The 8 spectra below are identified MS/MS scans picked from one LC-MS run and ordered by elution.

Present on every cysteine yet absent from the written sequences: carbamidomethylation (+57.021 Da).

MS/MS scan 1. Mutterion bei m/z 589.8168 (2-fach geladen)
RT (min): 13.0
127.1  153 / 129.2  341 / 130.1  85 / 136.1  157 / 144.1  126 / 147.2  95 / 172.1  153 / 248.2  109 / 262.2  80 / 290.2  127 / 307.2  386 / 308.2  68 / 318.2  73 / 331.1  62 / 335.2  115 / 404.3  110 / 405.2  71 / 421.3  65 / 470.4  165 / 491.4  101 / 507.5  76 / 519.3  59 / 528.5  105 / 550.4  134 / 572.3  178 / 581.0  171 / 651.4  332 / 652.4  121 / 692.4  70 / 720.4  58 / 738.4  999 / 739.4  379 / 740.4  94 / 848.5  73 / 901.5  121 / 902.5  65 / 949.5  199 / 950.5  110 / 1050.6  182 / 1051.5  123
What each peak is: y1 = 147.2, y6 = 692.4, y8 = 848.5, y9 = 949.5, y10 = 1050.6, b3 = 331.1, y1-H2O = 129.2, b9-H2O = 901.5, prec-H2O++ = 581.0, y9 M+1 = 950.5, y10 M+1 = 1051.5
Proposed peptide: KTTGVSEESLK - 0.99
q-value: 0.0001

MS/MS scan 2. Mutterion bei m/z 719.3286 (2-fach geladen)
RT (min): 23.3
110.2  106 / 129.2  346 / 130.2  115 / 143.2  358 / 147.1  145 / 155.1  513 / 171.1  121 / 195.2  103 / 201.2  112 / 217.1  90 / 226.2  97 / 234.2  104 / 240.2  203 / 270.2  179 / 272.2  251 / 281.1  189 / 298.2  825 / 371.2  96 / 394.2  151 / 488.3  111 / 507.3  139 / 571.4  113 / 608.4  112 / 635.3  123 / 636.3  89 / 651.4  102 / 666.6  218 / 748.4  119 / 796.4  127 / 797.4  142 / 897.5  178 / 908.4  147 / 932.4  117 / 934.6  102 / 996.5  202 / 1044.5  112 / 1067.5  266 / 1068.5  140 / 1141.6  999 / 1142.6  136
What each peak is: y1 = 147.1, y7 = 797.4, y9 = 996.5, y10 = 1067.5, b2 = 143.2, b3 = 272.2, b4 = 371.2, y1-H2O = 129.2, y2-NH3 = 201.2, y8-NH3 = 908.4, y10 M+1 = 1068.5
Proposed peptide: AAEVAAQDADDYAK - 0.90
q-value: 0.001

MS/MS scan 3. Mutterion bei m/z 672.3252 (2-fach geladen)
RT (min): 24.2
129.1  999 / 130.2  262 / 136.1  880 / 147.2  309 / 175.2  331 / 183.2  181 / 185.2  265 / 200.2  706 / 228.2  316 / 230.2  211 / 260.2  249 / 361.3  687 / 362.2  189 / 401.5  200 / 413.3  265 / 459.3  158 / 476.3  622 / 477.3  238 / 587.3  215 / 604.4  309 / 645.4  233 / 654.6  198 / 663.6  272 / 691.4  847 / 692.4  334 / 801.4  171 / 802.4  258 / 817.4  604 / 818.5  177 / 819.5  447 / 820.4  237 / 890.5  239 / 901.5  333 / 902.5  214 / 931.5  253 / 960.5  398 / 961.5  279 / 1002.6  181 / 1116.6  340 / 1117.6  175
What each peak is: y1 = 147.2, y2 = 260.2, y7 = 817.4, y8 = 931.5, y10 = 1116.6, b2 = 228.2, b4 = 413.3, y1-H2O = 129.1, a2 = 200.2, prec-H2O++ = 663.6, y7 M+1 = 818.5, y10 M+1 = 1117.6
Proposed peptide: NLGQNPTDDEIK - 0.90
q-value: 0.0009

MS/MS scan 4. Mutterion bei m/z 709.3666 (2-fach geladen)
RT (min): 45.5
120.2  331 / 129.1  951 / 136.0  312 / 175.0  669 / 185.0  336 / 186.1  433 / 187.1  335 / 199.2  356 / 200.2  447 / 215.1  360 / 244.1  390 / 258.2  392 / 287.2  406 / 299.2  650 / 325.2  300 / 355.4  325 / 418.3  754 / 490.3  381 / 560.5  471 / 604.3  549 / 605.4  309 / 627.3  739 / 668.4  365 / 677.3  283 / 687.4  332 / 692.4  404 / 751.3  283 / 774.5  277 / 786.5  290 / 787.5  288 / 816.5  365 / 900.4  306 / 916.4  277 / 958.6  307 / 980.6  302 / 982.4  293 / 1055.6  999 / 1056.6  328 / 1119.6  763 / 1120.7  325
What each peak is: y1 = 175.0, y5 = 627.3, y6 = 774.5, y9 = 1119.6, y9++ = 560.5, b2 = 186.1, b3 = 299.2, F immonium = 120.2, y9 M+1 = 1120.7
Proposed peptide: QGLPTM[Oxidation]FPQNLR - 0.90
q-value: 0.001

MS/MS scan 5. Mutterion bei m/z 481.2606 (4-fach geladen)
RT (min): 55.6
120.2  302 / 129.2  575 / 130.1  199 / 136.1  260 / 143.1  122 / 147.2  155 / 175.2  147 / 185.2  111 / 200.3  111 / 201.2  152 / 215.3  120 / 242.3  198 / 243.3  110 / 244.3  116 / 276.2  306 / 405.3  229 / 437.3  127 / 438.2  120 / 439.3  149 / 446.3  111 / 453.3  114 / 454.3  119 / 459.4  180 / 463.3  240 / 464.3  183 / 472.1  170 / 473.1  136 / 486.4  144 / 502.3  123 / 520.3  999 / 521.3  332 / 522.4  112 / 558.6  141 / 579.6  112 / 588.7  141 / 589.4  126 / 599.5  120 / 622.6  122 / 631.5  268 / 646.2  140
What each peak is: y1 = 175.2, y2 = 276.2, y3 = 405.3, y4 = 520.3, b2 = 242.3, y4-H2O = 502.3, Y immonium = 136.1, y4 M+1 = 521.3
Proposed peptide: LKTAYEDLKNLIDETR - 0.90
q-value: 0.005

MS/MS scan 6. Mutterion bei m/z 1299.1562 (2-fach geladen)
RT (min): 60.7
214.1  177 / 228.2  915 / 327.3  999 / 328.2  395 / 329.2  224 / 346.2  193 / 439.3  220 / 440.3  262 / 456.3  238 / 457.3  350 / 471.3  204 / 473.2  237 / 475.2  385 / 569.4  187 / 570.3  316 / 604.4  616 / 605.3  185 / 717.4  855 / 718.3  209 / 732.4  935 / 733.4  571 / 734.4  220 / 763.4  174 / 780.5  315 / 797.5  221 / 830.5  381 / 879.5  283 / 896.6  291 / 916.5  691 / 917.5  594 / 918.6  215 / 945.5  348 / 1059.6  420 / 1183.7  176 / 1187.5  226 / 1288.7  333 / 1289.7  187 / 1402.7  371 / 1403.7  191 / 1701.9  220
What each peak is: y3 = 346.2, y4 = 475.2, y5 = 604.4, y6 = 717.4, y7 = 830.5, y8 = 945.5, y9 = 1059.6, y10 = 1187.5, y11 = 1288.7, y12 = 1402.7, y15 = 1701.9, b2 = 228.2, b3 = 327.3, b4 = 440.3, b5 = 569.4, b7 = 797.5, b8 = 896.6, y4-H2O = 457.3, b7-NH3 = 780.5, b8-NH3 = 879.5, y5 M+1 = 605.3, y6 M+1 = 718.3, y11 M+1 = 1289.7, y12 M+1 = 1403.7
Proposed peptide: INVLENNVGELNTQNDILEEQAK - 0.99
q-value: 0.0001

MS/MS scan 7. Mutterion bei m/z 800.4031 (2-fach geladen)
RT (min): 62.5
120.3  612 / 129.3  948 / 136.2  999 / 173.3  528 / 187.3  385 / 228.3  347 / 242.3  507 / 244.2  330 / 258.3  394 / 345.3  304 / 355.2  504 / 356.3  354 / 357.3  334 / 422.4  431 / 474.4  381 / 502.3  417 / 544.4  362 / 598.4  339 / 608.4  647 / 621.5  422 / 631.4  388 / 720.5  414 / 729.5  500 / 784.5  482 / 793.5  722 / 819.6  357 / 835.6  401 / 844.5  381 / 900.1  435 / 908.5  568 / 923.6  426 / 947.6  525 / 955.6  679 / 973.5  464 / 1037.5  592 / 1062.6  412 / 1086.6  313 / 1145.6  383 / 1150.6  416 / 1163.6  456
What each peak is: y3 = 345.3, y4 = 474.4, y5 = 621.5, y6 = 720.5, y7 = 819.6, y8 = 947.6, a2 = 173.3, F immonium = 120.3, Y immonium = 136.2
Proposed peptide: SLSDSYQVVFEGIR - 0.90
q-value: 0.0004

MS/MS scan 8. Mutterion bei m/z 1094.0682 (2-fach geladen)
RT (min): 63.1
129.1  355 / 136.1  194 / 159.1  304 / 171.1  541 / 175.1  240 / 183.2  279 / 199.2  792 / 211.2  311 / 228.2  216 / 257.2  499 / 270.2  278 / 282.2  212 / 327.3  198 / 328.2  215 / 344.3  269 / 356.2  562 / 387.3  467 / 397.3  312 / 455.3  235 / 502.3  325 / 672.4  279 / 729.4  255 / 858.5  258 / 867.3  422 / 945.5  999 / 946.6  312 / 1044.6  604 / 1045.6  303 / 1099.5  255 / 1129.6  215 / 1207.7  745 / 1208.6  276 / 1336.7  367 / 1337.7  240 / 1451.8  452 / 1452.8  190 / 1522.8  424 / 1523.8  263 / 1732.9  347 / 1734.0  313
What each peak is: y1 = 175.1, y3 = 387.3, y4 = 502.3, y6 = 729.4, y7 = 858.5, y8 = 945.5, y9 = 1044.6, y10 = 1207.7, y11 = 1336.7, y12 = 1451.8, y13 = 1522.8, y15 = 1732.9, y15++ = 867.3, b2 = 199.2, b3 = 270.2, b4 = 327.3, b5 = 455.3, y2-NH3 = 257.2, a2 = 171.1, Y immonium = 136.1, y8 M+1 = 946.6, y9 M+1 = 1045.6, y10 M+1 = 1208.6, y11 M+1 = 1337.7, y12 M+1 = 1452.8, y13 M+1 = 1523.8, y15 M+1 = 1734.0
Proposed peptide: VVAGQPLADEYVSENLDLVR - 0.99
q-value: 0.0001

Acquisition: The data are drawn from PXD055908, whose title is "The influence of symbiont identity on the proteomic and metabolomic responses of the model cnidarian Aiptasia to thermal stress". Species sampled: Exaiptasia diaphana. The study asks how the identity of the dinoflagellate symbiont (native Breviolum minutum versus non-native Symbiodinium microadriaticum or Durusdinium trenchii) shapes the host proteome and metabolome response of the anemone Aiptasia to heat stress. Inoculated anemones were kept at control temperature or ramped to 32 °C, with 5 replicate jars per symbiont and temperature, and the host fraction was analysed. Recorded for this sample: material: host tissue fraction (symbionts removed). For digestion, trypsin was used. MS instrument: Orbitrap Fusion Lumos | fragmentation: HCD. Fragment tolerance: 0.5 m/z.